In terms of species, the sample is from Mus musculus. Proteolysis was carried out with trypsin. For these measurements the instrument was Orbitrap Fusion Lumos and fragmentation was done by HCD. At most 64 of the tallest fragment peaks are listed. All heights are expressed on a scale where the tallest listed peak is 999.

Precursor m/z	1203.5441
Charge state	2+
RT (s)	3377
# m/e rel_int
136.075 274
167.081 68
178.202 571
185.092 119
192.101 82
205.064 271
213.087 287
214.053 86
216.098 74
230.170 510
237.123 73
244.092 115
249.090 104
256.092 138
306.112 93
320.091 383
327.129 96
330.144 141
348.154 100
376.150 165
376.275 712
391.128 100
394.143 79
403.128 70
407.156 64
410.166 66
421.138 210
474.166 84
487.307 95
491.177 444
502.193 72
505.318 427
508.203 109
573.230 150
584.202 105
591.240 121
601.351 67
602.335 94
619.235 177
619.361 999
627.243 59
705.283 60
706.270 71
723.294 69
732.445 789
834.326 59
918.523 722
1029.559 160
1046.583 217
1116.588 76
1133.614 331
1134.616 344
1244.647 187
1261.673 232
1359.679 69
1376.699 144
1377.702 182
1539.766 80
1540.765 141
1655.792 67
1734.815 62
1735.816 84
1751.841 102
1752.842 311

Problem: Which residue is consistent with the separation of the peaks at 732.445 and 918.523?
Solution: Observed difference: 186.078. Matching residue: tryptophan (W). Residue mass: 186.079.

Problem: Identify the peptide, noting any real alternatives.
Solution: YTM[Oxidation]GDAPDYDQSQWLNEK[TMT6plex], secure, 99%

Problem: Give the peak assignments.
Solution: 376.275 y1 | 505.318 y2 | 619.361 y3 | 732.445 y4 | 918.523 y5 | 1046.583 y6 | 1133.614 y7 | 1261.673 y8 | 1376.699 y9 | 1539.766 y10 | 1751.841 y12 | 584.202 b5 | 487.307 y2-H2O | 601.351 y3-H2O | 602.335 y3-NH3 | 1029.559 y6-NH3 | 1116.588 y7-NH3 | 1244.647 y8-NH3 | 1359.679 y9-NH3 | 1734.815 y12-NH3 | 348.154 b3-CH4SO | 394.143 b3-H2O | 591.240 b6-CH4SO | 237.123 a2 | 185.092 int(PD-CO) | 205.064 int(M[Oxidation]G) | 213.087 int(PD) | 216.098 int(QS) | 244.092 int(DQ) | 249.090 int(TM[Oxidation]) | 306.112 int(TM[Oxidation]G) | 320.091 int(M[Oxidation]GD) | 376.150 int(PDY) | 391.128 int(M[Oxidation]GDA) | 407.156 int(YDQ) | 421.138 int(TM[Oxidation]GD) | 491.177 int(PDYD) | 619.235 int(PDYDQ) | 706.270 int(PDYDQS) | 136.075 immonium Y | 230.170 tag ion | 1134.616 y7 13C | 1377.702 y9 13C | 1540.765 y10 13C | 1735.816 y12-NH3 13C

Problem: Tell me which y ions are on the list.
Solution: y1, y2, y3, y4, y5, y6, y7, y8, y9, y10 and y12.

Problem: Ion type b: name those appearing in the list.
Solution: b5.